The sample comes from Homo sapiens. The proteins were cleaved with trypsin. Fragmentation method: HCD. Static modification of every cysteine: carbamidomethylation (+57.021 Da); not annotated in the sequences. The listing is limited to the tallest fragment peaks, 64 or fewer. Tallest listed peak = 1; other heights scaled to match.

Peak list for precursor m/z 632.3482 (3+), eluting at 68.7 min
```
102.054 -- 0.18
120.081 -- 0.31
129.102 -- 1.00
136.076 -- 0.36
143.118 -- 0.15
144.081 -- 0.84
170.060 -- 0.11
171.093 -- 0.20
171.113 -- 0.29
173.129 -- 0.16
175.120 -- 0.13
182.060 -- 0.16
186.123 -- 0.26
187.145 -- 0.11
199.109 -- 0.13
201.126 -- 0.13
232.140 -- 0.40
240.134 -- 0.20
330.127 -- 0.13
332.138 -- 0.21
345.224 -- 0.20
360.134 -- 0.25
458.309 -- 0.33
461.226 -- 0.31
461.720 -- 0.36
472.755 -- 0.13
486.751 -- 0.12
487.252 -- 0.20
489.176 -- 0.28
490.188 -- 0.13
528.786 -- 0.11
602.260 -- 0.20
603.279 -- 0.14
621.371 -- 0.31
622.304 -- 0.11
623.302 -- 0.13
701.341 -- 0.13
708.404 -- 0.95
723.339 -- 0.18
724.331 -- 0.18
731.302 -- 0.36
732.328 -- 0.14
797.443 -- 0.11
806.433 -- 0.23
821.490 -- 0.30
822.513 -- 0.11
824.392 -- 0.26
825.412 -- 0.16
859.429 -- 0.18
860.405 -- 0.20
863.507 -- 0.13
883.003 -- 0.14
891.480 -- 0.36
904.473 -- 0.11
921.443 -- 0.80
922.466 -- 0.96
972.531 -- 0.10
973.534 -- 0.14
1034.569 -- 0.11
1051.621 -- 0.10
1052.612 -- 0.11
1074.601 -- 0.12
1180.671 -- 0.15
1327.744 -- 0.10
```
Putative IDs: {"LGIGKVM[+15.9949]EETLSYLLGR": "99%"}
Mods: oxidation on M7 | Chemical formula: C84H143N21O26S | Precursor mass error: -0.3 ppm | From protein: Arginase-1 (ARG1, P05089) | Neutral mass: 1894.023 Da | Stretches of unproven order: I3-E9
Assigned peaks: y1 at 175.120, y2 at 232.140, y3 at 345.224, y4 at 458.309, y5 at 621.371, y6 at 708.404, y7 at 821.490, y16++ at 891.480, b2 at 171.113, b9++ at 487.252, a2 at 143.118, imm. E at 102.054, imm. Y at 136.076